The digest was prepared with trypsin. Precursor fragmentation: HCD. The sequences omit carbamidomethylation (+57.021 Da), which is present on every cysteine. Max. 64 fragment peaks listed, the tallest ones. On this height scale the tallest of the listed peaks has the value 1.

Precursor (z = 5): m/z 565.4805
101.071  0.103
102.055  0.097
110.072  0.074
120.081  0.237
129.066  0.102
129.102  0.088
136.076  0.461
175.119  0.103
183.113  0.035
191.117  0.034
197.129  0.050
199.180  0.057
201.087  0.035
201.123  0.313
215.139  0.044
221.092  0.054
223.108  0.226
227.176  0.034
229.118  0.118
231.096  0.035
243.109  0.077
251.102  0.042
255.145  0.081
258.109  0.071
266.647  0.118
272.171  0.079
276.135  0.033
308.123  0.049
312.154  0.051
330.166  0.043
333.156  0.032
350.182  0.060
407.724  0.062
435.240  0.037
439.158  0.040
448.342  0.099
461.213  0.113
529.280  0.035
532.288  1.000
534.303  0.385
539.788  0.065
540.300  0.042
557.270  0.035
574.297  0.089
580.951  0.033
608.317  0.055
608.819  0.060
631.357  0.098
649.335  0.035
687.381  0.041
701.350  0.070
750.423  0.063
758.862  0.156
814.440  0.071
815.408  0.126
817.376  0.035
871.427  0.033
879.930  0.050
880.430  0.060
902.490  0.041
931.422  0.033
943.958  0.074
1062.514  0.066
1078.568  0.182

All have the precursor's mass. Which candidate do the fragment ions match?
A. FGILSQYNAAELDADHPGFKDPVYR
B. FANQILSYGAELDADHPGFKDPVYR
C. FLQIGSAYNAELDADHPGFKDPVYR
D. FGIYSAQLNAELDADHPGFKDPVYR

Best fit: B

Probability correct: 99%
Fragment assignments:
101.071 imm. Q
102.055 imm. E
110.072 imm. H
120.081 imm. F
136.076 imm. Y
175.119 y1
191.117 a2
258.109 int. GAE
308.123 int. SYG
312.154 int. DPV
333.156 b3
439.158 int. DADH
461.213 b4
534.303 y4
539.788 y9^2
557.270 b5-17
574.297 b5
608.317 y10^2
608.819 y10^2 iso1
649.335 y5
687.381 b6
701.350 y12^2
758.862 y13^2
815.408 y14^2
879.930 y15^2
880.430 y15^2 iso1
943.958 y17^2
1078.568 y9